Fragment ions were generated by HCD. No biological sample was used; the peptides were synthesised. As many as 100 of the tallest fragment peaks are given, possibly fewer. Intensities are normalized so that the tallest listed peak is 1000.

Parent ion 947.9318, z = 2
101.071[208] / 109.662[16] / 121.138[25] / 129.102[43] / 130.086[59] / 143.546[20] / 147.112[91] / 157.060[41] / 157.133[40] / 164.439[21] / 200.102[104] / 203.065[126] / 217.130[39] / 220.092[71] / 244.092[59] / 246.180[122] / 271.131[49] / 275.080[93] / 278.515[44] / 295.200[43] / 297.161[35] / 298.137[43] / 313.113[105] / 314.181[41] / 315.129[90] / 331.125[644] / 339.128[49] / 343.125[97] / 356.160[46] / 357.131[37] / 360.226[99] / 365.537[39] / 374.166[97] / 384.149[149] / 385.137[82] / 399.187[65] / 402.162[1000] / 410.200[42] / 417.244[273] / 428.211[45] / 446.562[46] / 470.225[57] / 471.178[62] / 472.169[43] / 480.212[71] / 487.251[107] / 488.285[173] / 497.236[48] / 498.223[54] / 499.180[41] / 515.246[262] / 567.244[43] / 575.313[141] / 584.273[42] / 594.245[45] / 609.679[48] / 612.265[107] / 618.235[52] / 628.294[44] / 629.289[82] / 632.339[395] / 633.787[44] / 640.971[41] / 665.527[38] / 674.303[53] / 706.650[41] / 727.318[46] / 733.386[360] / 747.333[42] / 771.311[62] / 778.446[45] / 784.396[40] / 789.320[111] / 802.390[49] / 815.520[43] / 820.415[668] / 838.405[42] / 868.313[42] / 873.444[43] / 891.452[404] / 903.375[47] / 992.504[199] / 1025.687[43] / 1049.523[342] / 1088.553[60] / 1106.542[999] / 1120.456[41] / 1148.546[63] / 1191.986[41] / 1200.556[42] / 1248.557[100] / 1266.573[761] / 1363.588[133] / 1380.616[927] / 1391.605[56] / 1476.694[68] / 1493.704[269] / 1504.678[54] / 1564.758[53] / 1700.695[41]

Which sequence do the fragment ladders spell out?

Precursor m/z = 947.9318, charge = 2+, neutral mass = 1893.849 Da.

y ladder, starting at 19.018 for water plus a proton, read from the C-terminus:
y1 147.112: +128.094 = K
y2 246.180: +99.068 = V
y3 360.226: +114.046 = N
y4 417.244: +57.018 = G
y5 488.285: +71.041 = A
y6 575.313: +87.028 = S
y7 632.339: +57.026 = G
y8 733.386: +101.047 = T
y9 820.415: +87.029 = S
y10 891.452: +71.037 = A
y11 992.504: +101.052 = T
y12 1049.523: +57.019 = G
y13 1106.542: +57.019 = G
y14 1266.573: +160.031 = C(+57.02)
y15 1380.616: +114.043 = N
y16 1493.704: +113.088 = L/I
y17 1564.758: +71.054 = A
Whole peptide (MH+) minus the last y ion: 330.10 = an open gap

The b-ion series, read from the N-terminus, with a start of 1.007 (one proton):
b2 203.065: +202.058 = tentatively A + M, or D + S, order unknown
b3 331.125: +128.060 = Q
b4 402.162: +71.037 = A
b5 515.246: +113.084 = L/I
b6 629.289: +114.043 = N
b7 789.320: +160.031 = C(+57.02)
b ion 903.375: +114.055 = a gap consistent with N, or G + G

That gives <gap 202.058>QALNC(cam)GGTASTGSAGNVK; these steps do not settle the rest. L stands for leucine or isoleucine, which have the same mass.

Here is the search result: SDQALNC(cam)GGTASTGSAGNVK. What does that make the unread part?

SD weighs 202.059, for the gap of 202.058.
Total: 1893.849 Da calculated, 1893.849 Da from the precursor.

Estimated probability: 99%
Peak annotations:
m/z 147.11: y1 +K
m/z 246.18: y2 +V
m/z 360.23: y3 +N
m/z 417.24: y4 +G
m/z 488.29: y5 +A
m/z 575.31: y6 +S
m/z 632.34: y7 +G
m/z 733.39: y8 +T
m/z 820.42: y9 +S
m/z 891.45: y10 +A
m/z 992.50: y11 +T
m/z 1049.52: y12 +G
m/z 1106.54: y13 +G
m/z 1266.57: y14 +C(cam)
m/z 633.79: y14++
m/z 1380.62: y15 +N
m/z 1493.70: y16 +L
m/z 1564.76: y17 +A
m/z 203.07: b2 +SD
m/z 331.13: b3 +Q
m/z 402.16: b4 +A
m/z 515.25: b5 +L
m/z 629.29: b6 +N
m/z 789.32: b7 +C(cam)
m/z 903.38: b9 +GG
m/z 129.10: y1-H2O
m/z 130.09: y1-NH3
m/z 873.44: y10-H2O
m/z 1248.56: y14-H2O
m/z 1363.59: y15-NH3
m/z 1476.69: y16-NH3
m/z 313.11: b3-H2O
m/z 384.15: b4-H2O
m/z 385.14: b4-NH3
m/z 497.24: b5-H2O
m/z 498.22: b5-NH3
m/z 612.27: b6-NH3
m/z 771.31: b7-H2O
m/z 374.17: a4
m/z 487.25: a5
m/z 200.10: int. QA
m/z 244.09: int. DQ
m/z 275.08: int. NC(cam)
m/z 315.13: int. DQA
m/z 428.21: int. DQAL
m/z 101.07: Q immonium